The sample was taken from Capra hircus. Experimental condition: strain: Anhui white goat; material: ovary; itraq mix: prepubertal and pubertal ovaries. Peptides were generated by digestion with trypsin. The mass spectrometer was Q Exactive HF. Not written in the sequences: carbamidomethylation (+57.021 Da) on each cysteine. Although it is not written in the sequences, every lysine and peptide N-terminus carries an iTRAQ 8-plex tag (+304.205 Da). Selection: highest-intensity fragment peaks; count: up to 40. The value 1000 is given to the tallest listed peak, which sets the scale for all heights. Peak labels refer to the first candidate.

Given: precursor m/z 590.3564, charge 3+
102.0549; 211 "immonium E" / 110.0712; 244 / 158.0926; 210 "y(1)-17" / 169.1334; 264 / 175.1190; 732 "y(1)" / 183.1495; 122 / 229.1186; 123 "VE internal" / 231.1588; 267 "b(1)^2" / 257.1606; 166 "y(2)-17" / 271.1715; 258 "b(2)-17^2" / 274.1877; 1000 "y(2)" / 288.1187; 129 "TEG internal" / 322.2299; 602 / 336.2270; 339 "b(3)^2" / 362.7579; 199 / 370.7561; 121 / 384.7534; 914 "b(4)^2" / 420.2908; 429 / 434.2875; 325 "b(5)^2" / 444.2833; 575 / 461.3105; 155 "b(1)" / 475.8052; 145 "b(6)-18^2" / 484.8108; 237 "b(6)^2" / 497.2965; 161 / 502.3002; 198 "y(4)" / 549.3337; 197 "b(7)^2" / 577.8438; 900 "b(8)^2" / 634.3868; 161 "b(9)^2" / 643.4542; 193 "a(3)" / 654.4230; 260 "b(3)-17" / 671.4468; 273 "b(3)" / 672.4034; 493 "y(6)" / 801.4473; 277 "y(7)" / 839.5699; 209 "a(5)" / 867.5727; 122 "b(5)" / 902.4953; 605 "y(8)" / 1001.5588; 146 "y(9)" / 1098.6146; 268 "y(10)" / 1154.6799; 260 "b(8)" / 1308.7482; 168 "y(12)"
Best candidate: RPLPVTEGLVEVR
Reliability: 0.99
Could also be: none close
Modified residues: only the fixed ones
Elemental formula: C72[13C]7H137N22[15N]O22
Calculated monoisotopic mass: 1768.0514 Da
Explained intensity: 79%
Neutral mass: 1768.047 Da
Order not shown by the fragments: P2-L3, V10-E11